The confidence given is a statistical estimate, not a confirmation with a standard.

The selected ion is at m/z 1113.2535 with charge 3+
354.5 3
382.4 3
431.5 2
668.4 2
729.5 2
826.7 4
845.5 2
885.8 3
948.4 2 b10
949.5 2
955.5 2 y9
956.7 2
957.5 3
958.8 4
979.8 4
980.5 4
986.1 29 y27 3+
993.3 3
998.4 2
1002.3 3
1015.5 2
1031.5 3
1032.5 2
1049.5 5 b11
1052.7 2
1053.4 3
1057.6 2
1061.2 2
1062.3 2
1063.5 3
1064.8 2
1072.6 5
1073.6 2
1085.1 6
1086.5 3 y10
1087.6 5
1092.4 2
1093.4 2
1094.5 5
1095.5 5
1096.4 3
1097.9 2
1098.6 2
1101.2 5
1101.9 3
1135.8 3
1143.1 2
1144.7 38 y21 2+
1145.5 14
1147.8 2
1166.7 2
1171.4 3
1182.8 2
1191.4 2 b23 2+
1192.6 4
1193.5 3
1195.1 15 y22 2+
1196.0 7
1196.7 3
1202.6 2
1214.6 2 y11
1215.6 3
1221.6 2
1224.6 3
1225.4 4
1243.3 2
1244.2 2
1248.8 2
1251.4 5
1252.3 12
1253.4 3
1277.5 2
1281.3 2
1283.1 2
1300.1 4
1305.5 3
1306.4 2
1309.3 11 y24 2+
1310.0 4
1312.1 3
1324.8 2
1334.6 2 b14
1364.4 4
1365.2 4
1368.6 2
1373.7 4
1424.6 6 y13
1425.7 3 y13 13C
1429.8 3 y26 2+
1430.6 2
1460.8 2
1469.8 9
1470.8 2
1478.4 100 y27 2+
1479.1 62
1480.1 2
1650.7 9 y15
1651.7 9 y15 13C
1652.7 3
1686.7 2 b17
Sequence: GPGGIPLQDLTPSTSQHPEPIQMLLNALAANR at M+1 [90%]
Elemental formula: C145H238N42O46S | Calculated monoisotopic mass: 3335.7296 Da | Source protein: Nuclear receptor coactivator 5 (BEMITA_LOCUS8221, A0A9P0A9C7) | Neutral mass: 3336.739 Da (M+1 peak) | Order taken from the database: G1-I5, L7-Q8, D9-L10, P12-T14, S15-H17, P18-E19, P20-I21, L24-R32

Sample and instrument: Sample source (organism): Bemisia tabaci. Experimental condition: material: whole adult insects; medium: cotton seedlings. The peptides result from digestion with trypsin. Source instrument: LTQ Orbitrap Velos. Fragments were measured at unit resolution, so match them within 0.5 m/z.